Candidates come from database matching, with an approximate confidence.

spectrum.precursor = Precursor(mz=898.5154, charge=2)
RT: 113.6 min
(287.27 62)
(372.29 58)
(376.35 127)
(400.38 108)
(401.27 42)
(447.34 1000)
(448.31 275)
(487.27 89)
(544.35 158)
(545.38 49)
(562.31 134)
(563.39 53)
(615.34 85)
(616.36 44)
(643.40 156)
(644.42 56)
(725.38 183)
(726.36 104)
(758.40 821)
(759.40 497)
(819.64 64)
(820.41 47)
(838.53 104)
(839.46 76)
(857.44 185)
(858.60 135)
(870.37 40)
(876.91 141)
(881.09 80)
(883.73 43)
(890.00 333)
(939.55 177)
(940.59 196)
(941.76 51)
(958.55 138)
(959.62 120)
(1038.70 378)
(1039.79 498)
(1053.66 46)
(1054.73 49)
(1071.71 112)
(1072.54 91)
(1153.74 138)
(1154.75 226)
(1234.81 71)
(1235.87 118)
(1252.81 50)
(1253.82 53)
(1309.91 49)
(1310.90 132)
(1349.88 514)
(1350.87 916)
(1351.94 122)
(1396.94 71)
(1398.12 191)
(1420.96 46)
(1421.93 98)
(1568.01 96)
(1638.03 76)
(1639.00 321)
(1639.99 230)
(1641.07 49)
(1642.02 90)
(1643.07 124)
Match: [+229.1629]-GLSGVDVTLYDAK[+229.1629]
Assignment confidence: confident, 99%
Other candidates: nothing close
PTMs: a TMT 6/10/11-plex tag on the N-terminus and a TMT 6/10/11-plex tag on K13
Formula: C75[13C]8H136N16[15N]2O25
Monoisotopic mass: 1795.0133 Da
Precursor mass error: +1.6 ppm
Matched intensity: 61%
Bonds covered: 12 of 12
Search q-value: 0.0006
Measured neutral mass: 1795.016 Da
Fragment ions:
(287.27 62) b1
(372.29 58) a2
(376.35 127) y1
(400.38 108) b2
(401.27 42) b2 isotope
(447.34 1000) y2
(448.31 275) y2 isotope
(487.27 89) b3
(544.35 158) b4
(545.38 49) ?
(562.31 134) y3
(563.39 53) y3 isotope
(615.34 85) a5
(616.36 44) ?
(643.40 156) b5
(644.42 56) b5 isotope
(725.38 183) y4
(726.36 104) y4 isotope
(758.40 821) b6
(759.40 497) b6 isotope
(819.64 64) ?
(820.41 47) ?
(838.53 104) y5
(839.46 76) ?
(857.44 185) b7
(858.60 135) ?
(870.37 40) ?
(876.91 141) ?
(881.09 80) ?
(883.73 43) ?
(890.00 333) precursor-H2O^2+
(939.55 177) y6
(940.59 196) b8-H2O
(941.76 51) b8-H2O isotope
(958.55 138) b8
(959.62 120) ?
(1038.70 378) y7
(1039.79 498) ?
(1053.66 46) b9-H2O
(1054.73 49) ?
(1071.71 112) b9
(1072.54 91) b9 isotope
(1153.74 138) y8
(1154.75 226) ?
(1234.81 71) ?
(1235.87 118) ?
(1252.81 50) y9
(1253.82 53) ?
(1309.91 49) y10
(1310.90 132) ?
(1349.88 514) b11
(1350.87 916) ?
(1351.94 122) ?
(1396.94 71) y11
(1398.12 191) ?
(1420.96 46) b12
(1421.93 98) ?
(1568.01 96) ?
(1638.03 76) ?
(1639.00 321) ?
(1639.99 230) ?
(1641.07 49) ?
(1642.02 90) ?
(1643.07 124) ?

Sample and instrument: Taxon: Paratrimastix pyriformis. Conditions of this sample: material: cells; tmt channels: differential centrifugation subcellular fractions (LOPIT). The proteins were cleaved with trypsin. Fragmentation: CID; instrument: Orbitrap Fusion. Fragment m/z values are accurate only to about 0.5.